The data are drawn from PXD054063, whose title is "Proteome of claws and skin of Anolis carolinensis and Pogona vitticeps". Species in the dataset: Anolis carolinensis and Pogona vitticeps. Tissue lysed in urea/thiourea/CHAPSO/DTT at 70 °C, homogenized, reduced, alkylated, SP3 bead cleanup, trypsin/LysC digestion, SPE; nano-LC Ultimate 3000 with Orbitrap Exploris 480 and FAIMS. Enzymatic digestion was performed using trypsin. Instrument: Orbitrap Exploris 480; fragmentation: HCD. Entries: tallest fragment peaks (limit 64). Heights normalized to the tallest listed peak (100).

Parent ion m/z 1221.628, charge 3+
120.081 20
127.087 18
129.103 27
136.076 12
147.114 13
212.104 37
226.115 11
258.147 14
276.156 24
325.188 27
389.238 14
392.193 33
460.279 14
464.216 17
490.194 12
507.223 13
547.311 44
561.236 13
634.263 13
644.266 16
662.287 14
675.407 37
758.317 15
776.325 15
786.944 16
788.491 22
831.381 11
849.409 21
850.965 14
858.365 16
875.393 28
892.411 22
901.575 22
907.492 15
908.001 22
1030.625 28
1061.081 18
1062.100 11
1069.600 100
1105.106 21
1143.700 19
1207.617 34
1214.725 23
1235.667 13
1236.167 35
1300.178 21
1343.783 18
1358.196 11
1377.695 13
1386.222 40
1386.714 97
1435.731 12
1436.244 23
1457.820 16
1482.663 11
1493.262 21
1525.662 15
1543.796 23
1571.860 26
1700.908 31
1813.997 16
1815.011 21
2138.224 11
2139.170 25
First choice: YGK[Carbamyl]DATNVGDEGGFAPNILENNEALELLKSAIEK
Confidence: 90%
Runners-up: none
Mods: carbamylation on K3
Elemental formula: C159H252N42O57
Calculated mass: 3661.8111 Da
Explained intensity: 79%
Protein: Beta-enolase (ENO3, A0ABM5EJR9)
Protein positions: 200-233
Organism: Pogona vitticeps
Matched peaks: 120.081 is imm. F | 129.103 is y1-H2O | 136.076 is imm. Y | 147.114 is y1 | 212.104 is internal PN | 258.147 is y2-H2O | 276.156 is y2 | 325.188 is internal PNI | 389.238 is y3 | 392.193 is b3 | 460.279 is y4 | 490.194 is b4-NH3 | 507.223 is b4 | 547.311 is y5 | 561.236 is b5-NH3 | 662.287 is b6-NH3 | 675.407 is y6 | 776.325 is b7-NH3 | 788.491 is y7 | 850.965 is y15++ | 875.393 is b8-NH3 | 892.411 is b8 | 901.575 is y8 | 907.492 is y16++ | 908.001 is y16++ iso1 | 1030.625 is y9 | 1061.081 is y19-NH3++ | 1069.600 is y19++ | 1105.106 is y20++ | 1143.700 is y10 | 1214.725 is y11 | 1235.667 is y23++ | 1236.167 is y23++ iso1 | 1300.178 is y24++ | 1343.783 is y12 | 1377.695 is y26-NH3++ | 1386.222 is y26++ | 1386.714 is y26++ iso1 | 1435.731 is y27++ | 1436.244 is y27++ iso1 | 1457.820 is y13 | 1525.662 is b15 | 1571.860 is y14 | 1700.908 is y15 | 1813.997 is y16 | 1815.011 is y16 iso1